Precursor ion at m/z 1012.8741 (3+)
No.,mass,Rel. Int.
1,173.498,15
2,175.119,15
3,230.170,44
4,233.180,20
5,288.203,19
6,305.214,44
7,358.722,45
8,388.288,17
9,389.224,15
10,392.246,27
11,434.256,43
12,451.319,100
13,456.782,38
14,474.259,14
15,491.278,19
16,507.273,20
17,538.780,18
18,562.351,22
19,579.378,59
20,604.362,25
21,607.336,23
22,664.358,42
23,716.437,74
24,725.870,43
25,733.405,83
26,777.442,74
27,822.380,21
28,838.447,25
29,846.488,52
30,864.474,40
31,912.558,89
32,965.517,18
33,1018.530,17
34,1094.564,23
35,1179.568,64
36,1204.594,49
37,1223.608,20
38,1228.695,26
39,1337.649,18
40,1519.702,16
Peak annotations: 451.319 [y1 +K[TMTpro]]; 579.378 [y2 +Q]; 716.437 [y3 +H]; 358.722 [y3++]; 912.558 [y5 +PV]; 456.782 [y5++]; 1228.695 [y8 +TSQ]; 392.246 [b1 +[TMTpro]-S]; 607.336 [b3 +SQ]; 664.358 [b4 +G]; 777.442 [b5 +L]; 864.474 [b6 +S]; 965.517 [b7 +T]; 1094.564 [b8 +E]; 1223.608 [b9 +E]; 1337.649 [b10 +N]; 562.351 [y2-NH3]; 305.214 [whole tag]
Plausible peptides: {"[TMTpro]-SSQGLSTEENLSASITSQPVHQK[TMTpro]": "99%"}
Monoisotopic mass: 3035.6021 Da | Error: -0.5 ppm | Bonds covered: 14 of 22 | Observed mass: 3035.600 Da | Residues the ladder does not order: S2-Q3, L11-I15, T16-Q18, P19-V20
Likely interfering peptide: [TMTpro]-SDAEDGEGTVASWELR, charge 2, m/z 1013.49; its peaks: 175.119 [y1]; 288.203 [y2]; 507.273 [b2]; 822.380 [b5]; 1018.530 [y9]; 1204.594 [y11]; 1519.702 [y14]

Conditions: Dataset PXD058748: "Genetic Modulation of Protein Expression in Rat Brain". Species: Rattus norvegicus. Experimental condition: material: whole brain. The sample was digested using trypsin. Mass spectrometer Orbitrap Fusion, fragmentation HCD.